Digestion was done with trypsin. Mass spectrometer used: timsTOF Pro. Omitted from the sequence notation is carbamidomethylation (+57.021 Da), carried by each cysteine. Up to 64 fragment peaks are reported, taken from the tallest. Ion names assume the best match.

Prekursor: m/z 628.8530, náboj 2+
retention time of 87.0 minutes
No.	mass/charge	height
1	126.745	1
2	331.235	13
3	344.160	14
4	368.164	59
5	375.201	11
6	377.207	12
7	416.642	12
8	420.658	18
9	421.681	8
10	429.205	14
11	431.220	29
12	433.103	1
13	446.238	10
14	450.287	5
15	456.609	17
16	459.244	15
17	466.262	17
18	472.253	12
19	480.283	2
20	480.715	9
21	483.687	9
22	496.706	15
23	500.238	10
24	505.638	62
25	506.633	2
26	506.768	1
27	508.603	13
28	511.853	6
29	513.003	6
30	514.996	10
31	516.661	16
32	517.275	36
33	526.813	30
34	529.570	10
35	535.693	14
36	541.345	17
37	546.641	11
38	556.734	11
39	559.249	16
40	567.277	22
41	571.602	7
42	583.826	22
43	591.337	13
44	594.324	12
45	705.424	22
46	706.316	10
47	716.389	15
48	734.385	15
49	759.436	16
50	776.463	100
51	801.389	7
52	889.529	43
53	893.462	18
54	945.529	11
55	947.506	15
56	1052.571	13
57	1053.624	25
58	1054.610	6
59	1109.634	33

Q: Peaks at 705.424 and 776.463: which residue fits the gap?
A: The observed gap, 71.039, agrees with the residue mass of alanine (A), 71.037.

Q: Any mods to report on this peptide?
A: None to report.

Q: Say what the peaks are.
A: 331.235 y3, 705.424 y6, 776.463 y7, 526.813 y9²⁺, 1109.634 y10, 368.164 b3, 759.436 y7-NH3, 375.201 int(NLF), 446.238 int(ANLF)

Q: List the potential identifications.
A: FGYIANLFALK, 0.95

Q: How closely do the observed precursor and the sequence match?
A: Against the calculated m/z of 628.8555, the error is -4.0 ppm.

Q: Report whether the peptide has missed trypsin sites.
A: There are none.

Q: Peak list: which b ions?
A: b3.

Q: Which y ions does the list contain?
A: y3, y6, y7, y9 and y10.